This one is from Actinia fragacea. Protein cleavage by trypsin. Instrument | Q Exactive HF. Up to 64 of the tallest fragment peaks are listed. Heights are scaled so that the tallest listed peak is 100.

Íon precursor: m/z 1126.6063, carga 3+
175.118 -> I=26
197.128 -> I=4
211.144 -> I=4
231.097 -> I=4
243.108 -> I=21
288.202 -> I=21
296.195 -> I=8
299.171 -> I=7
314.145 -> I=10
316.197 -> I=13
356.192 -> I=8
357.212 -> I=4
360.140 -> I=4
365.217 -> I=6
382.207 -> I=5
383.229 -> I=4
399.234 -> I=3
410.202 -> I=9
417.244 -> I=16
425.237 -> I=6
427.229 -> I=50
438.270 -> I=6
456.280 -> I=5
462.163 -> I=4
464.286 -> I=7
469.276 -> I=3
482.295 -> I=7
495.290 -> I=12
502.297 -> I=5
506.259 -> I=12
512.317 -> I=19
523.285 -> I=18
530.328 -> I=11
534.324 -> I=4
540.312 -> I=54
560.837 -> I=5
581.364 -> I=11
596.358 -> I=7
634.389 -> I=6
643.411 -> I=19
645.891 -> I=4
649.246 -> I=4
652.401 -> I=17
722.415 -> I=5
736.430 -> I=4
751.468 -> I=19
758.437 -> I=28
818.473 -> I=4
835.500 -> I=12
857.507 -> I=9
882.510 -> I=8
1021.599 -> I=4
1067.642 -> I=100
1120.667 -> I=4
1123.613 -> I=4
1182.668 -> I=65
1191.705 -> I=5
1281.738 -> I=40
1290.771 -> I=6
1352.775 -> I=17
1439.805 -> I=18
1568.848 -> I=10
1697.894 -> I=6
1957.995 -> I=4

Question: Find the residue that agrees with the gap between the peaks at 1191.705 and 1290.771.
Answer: The match is valine (V): gap 99.066, residue mass 99.068.

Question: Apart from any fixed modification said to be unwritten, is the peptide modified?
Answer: Negative.

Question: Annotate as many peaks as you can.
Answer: 1067.642 is y9; 1182.668 is y10; 540.312 is b5; 427.229 is b4; 1281.738 is y11; 758.437 is y6; 175.118 is y1; 243.108 is internal NQ; 288.202 is y2; 643.411 is y5; 512.317 is y4-18; 523.285 is b5-17; 1439.805 is y13; 1352.775 is y12; 417.244 is y3; 835.500 is b8; 581.364 is internal PVVSVV; 530.328 is y4; 314.145 is internal ANQ; 1568.848 is y14; 857.507 is y7; 410.202 is b4-17; 356.192 is internal NQI; 296.195 is internal PVV; 482.295 is internal PVVSV; 299.171 is b3; 1697.894 is y15; 1290.771 is b13; 425.237 is internal VDPL; 438.270 is internal QIPV; 1191.705 is b12; 736.430 is b7; 534.324 is y9^2+; 1120.667 is b11; 383.229 is internal PVVS; 818.473 is b8-17; 360.140 is internal TEE; 211.144 is internal IP; 357.212 is internal SVVA; 197.128 is internal PV; 1021.599 is b10; 231.097 is internal TE; 399.234 is y3-18

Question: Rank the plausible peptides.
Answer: LANQIPVVSVVAVMGTTEESAVDPLVDILEIR
Confidence in the match: fairly confident
Close rivals: none close

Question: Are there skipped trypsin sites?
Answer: No site was missed.